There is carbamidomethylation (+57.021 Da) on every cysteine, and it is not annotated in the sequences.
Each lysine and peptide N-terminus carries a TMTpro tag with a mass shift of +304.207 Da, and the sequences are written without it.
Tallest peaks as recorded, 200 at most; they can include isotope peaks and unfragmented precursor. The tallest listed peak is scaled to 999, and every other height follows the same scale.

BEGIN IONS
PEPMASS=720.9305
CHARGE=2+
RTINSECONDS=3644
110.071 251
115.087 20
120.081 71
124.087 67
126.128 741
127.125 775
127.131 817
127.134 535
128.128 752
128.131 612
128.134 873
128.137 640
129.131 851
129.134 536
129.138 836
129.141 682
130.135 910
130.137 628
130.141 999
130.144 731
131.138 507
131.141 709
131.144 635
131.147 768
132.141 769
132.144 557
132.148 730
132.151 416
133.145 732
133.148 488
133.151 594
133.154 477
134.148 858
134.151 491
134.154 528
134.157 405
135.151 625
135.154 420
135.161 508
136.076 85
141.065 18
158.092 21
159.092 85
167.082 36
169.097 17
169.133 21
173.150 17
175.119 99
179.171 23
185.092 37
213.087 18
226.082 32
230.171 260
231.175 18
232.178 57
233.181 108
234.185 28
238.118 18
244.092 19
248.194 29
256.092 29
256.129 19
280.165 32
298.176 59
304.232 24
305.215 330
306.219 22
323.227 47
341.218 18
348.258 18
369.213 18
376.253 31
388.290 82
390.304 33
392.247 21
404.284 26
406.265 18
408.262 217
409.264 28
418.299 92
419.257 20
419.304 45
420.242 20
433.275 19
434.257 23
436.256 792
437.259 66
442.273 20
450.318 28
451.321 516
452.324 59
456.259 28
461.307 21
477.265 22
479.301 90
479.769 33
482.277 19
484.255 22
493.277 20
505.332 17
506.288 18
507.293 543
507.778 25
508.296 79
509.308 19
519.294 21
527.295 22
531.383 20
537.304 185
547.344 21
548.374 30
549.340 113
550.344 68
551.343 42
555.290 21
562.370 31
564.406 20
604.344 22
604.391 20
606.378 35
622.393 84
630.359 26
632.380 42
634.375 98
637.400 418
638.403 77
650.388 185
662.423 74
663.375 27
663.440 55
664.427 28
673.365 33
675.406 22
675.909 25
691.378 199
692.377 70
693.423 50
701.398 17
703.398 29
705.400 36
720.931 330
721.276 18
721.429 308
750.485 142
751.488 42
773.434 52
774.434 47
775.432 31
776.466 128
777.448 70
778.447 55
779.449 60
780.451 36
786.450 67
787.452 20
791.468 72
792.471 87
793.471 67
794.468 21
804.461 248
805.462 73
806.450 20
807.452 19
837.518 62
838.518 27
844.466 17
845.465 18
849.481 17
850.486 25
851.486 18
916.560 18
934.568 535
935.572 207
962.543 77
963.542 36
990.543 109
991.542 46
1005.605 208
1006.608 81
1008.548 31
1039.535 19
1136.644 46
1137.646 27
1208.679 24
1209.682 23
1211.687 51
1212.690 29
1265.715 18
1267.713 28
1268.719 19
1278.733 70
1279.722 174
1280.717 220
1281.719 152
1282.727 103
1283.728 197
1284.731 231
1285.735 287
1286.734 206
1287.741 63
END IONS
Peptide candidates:
#1 MAPSLWK: near certain, 99%
PTMs: only the fixed ones; Formula: C55[13C]14H111N11[15N]4O15S; Calculated mass: 1439.8456 Da; Matched intensity: 83%; Cleavages seen: 6 of 6; Source protein: ER membrane protein complex subunit 5 (MMGT1, Q8N4V1); Species: Homo sapiens; Residues the ladder does not order: none
Assignments:
- 130.14: tag reporter
- 130.14: tag reporter
- 128.13: tag reporter
- 134.15: tag reporter
- 129.13: tag reporter
- 129.14: tag reporter
- 127.13: tag reporter
- 436.26: b1
- 127.13: tag reporter
- 132.14: tag reporter
- 131.15: tag reporter
- 128.13: tag reporter
- 126.13: tag reporter
- 133.15: tag reporter
- 130.14: tag reporter
- 132.15: tag reporter
- 131.14: tag reporter
- 129.14: tag reporter
- 128.14: tag reporter
- 131.14: tag reporter
- 130.14: tag reporter
- 135.15: tag reporter
- 128.13: tag reporter
- 133.15: tag reporter
- 132.14: tag reporter
- 507.29: b2
- 129.13: tag reporter
- 127.13: tag reporter
- 934.57: y5
- 134.15: tag reporter
- 451.32: y1
- 135.16: tag reporter
- 131.14: tag reporter
- 134.15: tag reporter
- 133.15: tag reporter
- 133.15: tag reporter
- 135.15: tag reporter
- 637.40: y2
- 132.15: tag reporter
- 134.16: tag reporter
- 720.93: prec++
- 305.22: whole tag
- 721.43: prec++ isotope
- 804.46: b5
- 408.26: a1
- 1005.61: y6
- 935.57: y5 isotope
- 691.38: b4
- 750.49: y3
- 776.47: a5
- 990.54: b6
- 479.30: a2
- 159.09: immonium W
- 1006.61: y6 isotope
- 508.30: b2 isotope
- 962.54: a6
- 638.40: y2 isotope
- 805.46: b5 isotope
- 692.38: b4 isotope
- 786.45: b5-H2O
- 437.26: b1 isotope
- 837.52: y4
- 298.18: int PSL
- 452.32: y1 isotope
- 991.54: b6 isotope
- 751.49: y3 isotope
- 185.09: int PS
- 167.08: int PS-H2O
- 963.54: a6 isotope
- 673.37: b4-H2O
- 280.17: int PSL-H2O
- 409.26: a1 isotope
- 838.52: y4 isotope
- 484.26: int PSLW
- 604.34: b3
- 306.22: whole tag isotope
- 419.26: y4++
- 787.45: b5-H2O isotope
- 256.13: int APS
- 369.21: int APSL
- 238.12: int APS-H2O
- 916.56: y5-H2O
- 169.10: int AP

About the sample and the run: The sample under study is from Homo sapiens. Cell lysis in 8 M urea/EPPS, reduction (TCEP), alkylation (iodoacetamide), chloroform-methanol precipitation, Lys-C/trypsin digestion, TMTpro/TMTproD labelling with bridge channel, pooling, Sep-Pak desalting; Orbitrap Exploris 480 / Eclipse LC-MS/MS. Sample conditions: material: cells. The proteins underwent trypsin digestion. Which fragmentation method? HCD.